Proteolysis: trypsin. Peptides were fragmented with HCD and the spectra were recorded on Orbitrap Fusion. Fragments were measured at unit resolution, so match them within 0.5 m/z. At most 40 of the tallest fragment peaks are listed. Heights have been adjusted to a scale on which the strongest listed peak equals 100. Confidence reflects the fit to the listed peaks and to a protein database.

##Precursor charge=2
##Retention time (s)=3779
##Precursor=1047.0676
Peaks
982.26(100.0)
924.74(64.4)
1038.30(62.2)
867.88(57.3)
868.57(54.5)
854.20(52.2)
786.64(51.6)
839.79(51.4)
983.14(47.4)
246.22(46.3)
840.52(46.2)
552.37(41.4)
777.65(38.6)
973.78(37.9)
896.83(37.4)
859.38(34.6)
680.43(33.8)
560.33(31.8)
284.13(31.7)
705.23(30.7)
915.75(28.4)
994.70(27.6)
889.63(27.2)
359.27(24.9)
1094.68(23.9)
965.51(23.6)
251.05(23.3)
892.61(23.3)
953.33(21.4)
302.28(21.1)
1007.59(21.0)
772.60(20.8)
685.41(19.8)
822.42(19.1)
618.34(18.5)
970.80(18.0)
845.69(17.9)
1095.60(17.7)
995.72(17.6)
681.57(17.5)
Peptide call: STLIHQGEKAETLYYIVK (prob. 99%)
Mods: none
Monoisotopic mass: 2092.1205 Da
Precursor mass error: +0.1 ppm
Explained intensity: 36%
Bond coverage: 8 of 17
Order not shown by the fragments: S1-T2, I4-H5, G7-L13, V17-K18
Explained peaks:
m/z 246.22: y2
m/z 359.27: y3
m/z 685.41: y5
m/z 896.83: y15++
m/z 953.33: y16++
m/z 302.28: b3
m/z 552.37: b5
m/z 680.43: b6
m/z 786.64: b14++
m/z 924.74: b16++
m/z 284.13: b3-H2O
m/z 994.70: b9 or y17-H2O++
m/z 1038.30: parent-H2O++
m/z 681.57: b6 isotope